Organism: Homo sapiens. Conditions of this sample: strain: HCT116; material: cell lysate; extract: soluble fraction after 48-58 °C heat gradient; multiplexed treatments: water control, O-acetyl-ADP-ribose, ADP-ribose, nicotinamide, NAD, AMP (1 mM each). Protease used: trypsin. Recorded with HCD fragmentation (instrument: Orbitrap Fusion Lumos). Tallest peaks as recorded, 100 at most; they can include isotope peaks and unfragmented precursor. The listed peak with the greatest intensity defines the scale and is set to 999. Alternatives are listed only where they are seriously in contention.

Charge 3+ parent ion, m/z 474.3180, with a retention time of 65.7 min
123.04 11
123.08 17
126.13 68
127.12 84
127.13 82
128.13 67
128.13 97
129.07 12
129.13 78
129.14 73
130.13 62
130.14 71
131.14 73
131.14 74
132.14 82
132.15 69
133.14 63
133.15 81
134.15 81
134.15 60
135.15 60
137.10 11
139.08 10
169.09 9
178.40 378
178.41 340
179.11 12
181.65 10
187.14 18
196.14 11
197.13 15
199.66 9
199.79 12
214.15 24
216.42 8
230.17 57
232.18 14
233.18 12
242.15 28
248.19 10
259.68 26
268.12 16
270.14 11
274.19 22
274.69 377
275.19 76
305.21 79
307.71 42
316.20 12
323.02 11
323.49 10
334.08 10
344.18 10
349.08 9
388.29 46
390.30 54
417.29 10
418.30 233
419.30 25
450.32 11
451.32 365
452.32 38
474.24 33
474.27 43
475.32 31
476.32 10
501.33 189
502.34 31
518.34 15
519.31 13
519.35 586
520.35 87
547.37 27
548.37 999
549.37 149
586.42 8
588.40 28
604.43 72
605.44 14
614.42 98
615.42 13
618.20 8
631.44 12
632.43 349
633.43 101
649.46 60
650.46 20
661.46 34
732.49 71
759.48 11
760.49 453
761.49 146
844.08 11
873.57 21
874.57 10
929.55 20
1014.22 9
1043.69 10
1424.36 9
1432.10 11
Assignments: 451.32 y1, 548.37 y2, 274.69 y2^2, 661.46 y3, 418.30 b1, 519.35 b2, 632.43 b3, 760.49 b4, 873.57 b5, 501.33 b2-H2O, 614.42 b3-H2O, 390.30 a1, 604.43 a3, 732.49 a4, 214.15 IQ-CO internal, 242.15 IQ internal, 305.21 intact tag, 126.13 reporter ion, 127.12 reporter ion, 127.13 reporter ion, 128.13 reporter ion, 128.13 reporter ion, 129.13 reporter ion, 129.14 reporter ion, 130.13 reporter ion, 130.14 reporter ion, 131.14 reporter ion, 131.14 reporter ion, 132.14 reporter ion, 132.15 reporter ion, 133.14 reporter ion, 133.15 reporter ion, 134.15 reporter ion, 134.15 reporter ion, 135.15 reporter ion, 275.19 y2^2 iso1, 419.30 b1 iso1, 452.32 y1 iso1, 502.34 b2-H2O iso1, 520.35 b2 iso1, 549.37 y2 iso1, 605.44 a3 iso1, 615.42 b3-H2O iso1, 633.43 b3 iso1, 761.49 b4 iso1, 874.57 b5 iso1
Candidate sequences:
1) [+304.2071]-ITIQIPK[+304.2071]	80%
2) [+304.2071]-LTIQLPK[+304.2071]	15%
Mass alone cannot separate the I and L versions.